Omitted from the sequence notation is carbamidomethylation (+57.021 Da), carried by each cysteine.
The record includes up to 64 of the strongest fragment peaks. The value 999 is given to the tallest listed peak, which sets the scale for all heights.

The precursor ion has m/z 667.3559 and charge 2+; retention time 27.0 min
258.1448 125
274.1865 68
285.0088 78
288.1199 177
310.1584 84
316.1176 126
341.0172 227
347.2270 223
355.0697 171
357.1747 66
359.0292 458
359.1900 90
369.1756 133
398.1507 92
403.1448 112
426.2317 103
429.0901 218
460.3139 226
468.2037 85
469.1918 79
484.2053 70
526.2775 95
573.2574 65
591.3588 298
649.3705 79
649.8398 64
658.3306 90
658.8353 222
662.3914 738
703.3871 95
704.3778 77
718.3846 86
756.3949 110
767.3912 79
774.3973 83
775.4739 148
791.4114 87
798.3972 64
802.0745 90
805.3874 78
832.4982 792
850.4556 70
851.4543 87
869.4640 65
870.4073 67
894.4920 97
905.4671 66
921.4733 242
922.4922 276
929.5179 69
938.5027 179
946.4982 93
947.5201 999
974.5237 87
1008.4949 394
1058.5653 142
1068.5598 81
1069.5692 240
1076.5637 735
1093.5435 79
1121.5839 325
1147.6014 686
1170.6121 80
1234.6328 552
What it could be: {"VSAEDGLAMLTVK": 0.99}
Modifications: none; Molecular formula: C57H100N14O20S; Theoretical neutral mass: 1332.6959 Da; Error: +1.0 ppm; Intensity explained: 54%; Bond coverage: 10 of 12; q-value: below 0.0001; Observed mass: 1332.697 Da
Peak assignments:
m/z 347.2270: y3
m/z 460.3139: y4
m/z 591.3588: y5
m/z 662.3914: y6
m/z 775.4739: y7
m/z 832.4982: y8
m/z 947.5201: y9
m/z 1076.5637: y10
m/z 1147.6014: y11
m/z 1234.6328: y12
m/z 258.1448: b3
m/z 929.5179: y9-H2O
m/z 1058.5653: y10-H2O
m/z 369.1756: b4-H2O
m/z 484.2053: b5-H2O
m/z 658.8353: precursor-NH3^2
m/z 288.1199: internal-SAE
m/z 357.1747: internal-DGLA
m/z 403.1448: internal-SAED
Further peaks fit a co-eluting peptide: VIISFEEQLAGK (2+), giving y7 774.3973, y8 921.4733, y9 1008.4949, y10 1121.5839

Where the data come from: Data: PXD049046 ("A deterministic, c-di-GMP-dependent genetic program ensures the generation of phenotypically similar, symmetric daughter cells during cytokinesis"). Sample source (organism): Myxococcus xanthus. Experimental condition: material: cells; treatment: biotin 100 µM and cephalexin 35 µg/ml; time: 4 h; medium: 1% CTT liquid medium; extract: streptavidin enrichment of biotinylated proteins, on-bead tryptic digest. Peptides were produced with trypsin as the protease. Which instrument and fragmentation? Orbitrap Exploris 480 and HCD.